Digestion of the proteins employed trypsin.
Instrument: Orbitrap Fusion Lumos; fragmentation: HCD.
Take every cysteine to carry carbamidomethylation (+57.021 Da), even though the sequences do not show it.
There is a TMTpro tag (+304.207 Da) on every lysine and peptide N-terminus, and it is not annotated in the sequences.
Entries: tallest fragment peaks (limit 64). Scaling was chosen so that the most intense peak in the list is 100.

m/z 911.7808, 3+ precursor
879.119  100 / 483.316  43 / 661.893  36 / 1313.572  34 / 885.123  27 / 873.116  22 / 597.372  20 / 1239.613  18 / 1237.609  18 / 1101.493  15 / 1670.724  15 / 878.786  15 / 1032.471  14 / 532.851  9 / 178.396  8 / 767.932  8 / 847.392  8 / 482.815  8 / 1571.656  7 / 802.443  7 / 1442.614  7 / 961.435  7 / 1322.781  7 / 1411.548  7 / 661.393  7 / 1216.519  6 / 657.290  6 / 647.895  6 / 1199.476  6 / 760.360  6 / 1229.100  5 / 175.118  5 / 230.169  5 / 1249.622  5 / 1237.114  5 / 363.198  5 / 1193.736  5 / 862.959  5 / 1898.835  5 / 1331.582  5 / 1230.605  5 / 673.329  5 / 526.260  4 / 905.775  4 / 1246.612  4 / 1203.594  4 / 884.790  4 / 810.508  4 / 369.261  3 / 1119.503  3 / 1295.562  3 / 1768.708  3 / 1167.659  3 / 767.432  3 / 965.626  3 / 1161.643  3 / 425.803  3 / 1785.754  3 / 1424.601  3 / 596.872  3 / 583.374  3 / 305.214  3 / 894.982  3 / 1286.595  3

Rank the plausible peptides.
KLDVEEPDS(+79.97)ANSSFYSTR
How sure: secure
Not ruled out: none close

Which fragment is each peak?
- y(1), 175.118
- tag ion, 305.214
- y(3), 363.198
- b(1)²⁺, 369.261
- b(2)²⁺, 425.803
- b(3)²⁺, 483.316
- y(4), 526.260
- b(4)²⁺, 532.851
- b(5)²⁺, 597.372
- y(12)-H3PO4²⁺, 657.290
- b(6)²⁺, 661.893
- y(5), 673.329
- y(6), 760.360
- b(8)²⁺, 767.932
- b(9)-H3PO4²⁺, 802.443
- y(7), 847.392
- precursor-H3PO4³⁺, 879.119
- b(11)-H3PO4²⁺, 894.982
- precursor-H2O³⁺, 905.775
- y(8), 961.435
- b(3), 965.626
- y(9), 1032.471
- y(10)-H3PO4, 1101.493
- b(5), 1193.736
- y(10), 1199.476
- y(11)-H3PO4, 1216.519
- y(12)-H3PO4, 1313.572
- b(6), 1322.781
- y(12), 1411.548
- y(13)-H3PO4, 1442.614
- y(14)-H3PO4, 1571.656
- y(15)-H3PO4, 1670.724
- y(15), 1768.708
- y(16)-H3PO4, 1785.754
- y(17)-H3PO4, 1898.835

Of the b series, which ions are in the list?
b1, b2, b3, b4, b5, b6 and b8.